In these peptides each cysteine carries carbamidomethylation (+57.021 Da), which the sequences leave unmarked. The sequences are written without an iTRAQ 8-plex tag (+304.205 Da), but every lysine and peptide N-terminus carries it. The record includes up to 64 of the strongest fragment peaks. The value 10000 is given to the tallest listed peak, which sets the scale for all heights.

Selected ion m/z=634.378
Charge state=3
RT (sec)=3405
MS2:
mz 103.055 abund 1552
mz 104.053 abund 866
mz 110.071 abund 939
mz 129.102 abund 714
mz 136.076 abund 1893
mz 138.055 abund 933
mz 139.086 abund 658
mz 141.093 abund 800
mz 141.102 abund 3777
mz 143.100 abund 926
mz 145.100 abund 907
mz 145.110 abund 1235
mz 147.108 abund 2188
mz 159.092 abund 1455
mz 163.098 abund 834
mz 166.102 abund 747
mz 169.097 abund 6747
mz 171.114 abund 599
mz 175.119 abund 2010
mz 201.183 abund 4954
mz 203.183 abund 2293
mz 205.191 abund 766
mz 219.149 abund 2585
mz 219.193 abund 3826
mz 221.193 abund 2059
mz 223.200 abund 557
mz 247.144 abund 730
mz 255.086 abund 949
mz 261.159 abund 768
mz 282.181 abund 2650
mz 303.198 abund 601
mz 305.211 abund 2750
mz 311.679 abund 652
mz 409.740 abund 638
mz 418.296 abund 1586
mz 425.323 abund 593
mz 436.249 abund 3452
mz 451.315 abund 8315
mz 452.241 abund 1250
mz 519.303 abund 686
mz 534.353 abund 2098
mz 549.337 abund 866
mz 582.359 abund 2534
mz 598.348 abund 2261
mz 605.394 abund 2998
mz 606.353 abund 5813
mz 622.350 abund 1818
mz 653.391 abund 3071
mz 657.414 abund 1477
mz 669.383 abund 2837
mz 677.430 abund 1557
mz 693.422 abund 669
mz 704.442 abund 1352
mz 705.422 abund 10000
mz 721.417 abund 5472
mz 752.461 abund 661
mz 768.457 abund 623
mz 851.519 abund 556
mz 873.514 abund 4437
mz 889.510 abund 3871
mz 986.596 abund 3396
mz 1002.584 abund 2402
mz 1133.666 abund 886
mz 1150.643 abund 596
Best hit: MLGVPALFVAM[+15.9949]K
Posterior probability: 0.95
Calculated monoisotopic mass: 1900.1140 Da; Bonds covered: 10 of 11; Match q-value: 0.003; From protein: Uncharacterized protein (PCOR1329_LOCUS20009, A0ABN9REC6); Residues: 1048-1059; Order taken from the database: P5-A6
Fragment annotation: b4 705.42, y1 451.32, b3 606.35, b6 873.51, b1 436.25, b7 986.60, y3 669.38, cleaved tag 305.21, int PAL 282.18, y2 598.35, y2-CH4SO 534.35, a4 677.43, b8 1133.67, imm(M) 104.05, b2 549.34, y4 768.46, y5-CH4SO 851.52

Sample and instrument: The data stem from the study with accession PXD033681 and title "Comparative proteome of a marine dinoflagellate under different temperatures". The sample under study is from Prorocentrum donghaiense. Conditions of this sample: material: cells; medium: K medium in filtered seawater (30 psu); itraq mix: 19, 22, 25 and 28 °C, two biological replicates each. The digestion used trypsin. Mass spectrometer: Q Exactive. Fragmentation method: HCD.